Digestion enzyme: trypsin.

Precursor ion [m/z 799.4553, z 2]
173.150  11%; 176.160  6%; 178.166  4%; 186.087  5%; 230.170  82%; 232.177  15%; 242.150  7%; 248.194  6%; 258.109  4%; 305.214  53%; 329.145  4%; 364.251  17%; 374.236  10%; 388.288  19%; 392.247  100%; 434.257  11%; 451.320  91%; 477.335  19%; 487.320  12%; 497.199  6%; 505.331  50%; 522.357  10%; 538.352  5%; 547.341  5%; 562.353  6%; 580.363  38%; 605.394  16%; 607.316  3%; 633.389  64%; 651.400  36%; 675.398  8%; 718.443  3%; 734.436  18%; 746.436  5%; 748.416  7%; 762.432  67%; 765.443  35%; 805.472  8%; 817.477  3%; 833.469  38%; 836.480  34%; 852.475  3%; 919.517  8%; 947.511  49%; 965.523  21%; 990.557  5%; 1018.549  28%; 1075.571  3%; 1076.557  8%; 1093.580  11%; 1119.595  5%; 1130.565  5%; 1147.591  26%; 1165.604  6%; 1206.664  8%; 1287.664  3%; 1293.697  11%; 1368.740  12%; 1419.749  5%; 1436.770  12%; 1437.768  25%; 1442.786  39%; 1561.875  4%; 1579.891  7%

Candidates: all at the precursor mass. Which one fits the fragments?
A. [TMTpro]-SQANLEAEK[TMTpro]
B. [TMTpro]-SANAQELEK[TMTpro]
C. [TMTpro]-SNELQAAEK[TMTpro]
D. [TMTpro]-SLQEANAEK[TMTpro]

D - [TMTpro]-SLQEANAEK[TMTpro]. Per candidate, the matched b and y ions number 8 for A, 6 for B, 9 for C and 16 for D.

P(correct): 99%
Annotated peaks:
186.087,int. AN
242.150,int. LQ
258.109,int. QE
305.214,cleaved tag
329.145,int. QEA
364.251,a1
392.247,b1
451.320,y1
477.335,a2
487.320,b2-18
505.331,b2
562.353,y2-18
580.363,y2
605.394,a3
633.389,b3
651.400,y3
734.436,a4
748.416,y4-17
762.432,b4
765.443,y4
805.472,a5
833.469,b5
836.480,y5
919.517,a6
947.511,b6
965.523,y6
990.557,a7
1018.549,b7
1075.571,y7-18
1076.557,y7-17
1093.580,y7
1119.595,a8
1130.565,b8-17
1147.591,b8
1206.664,y8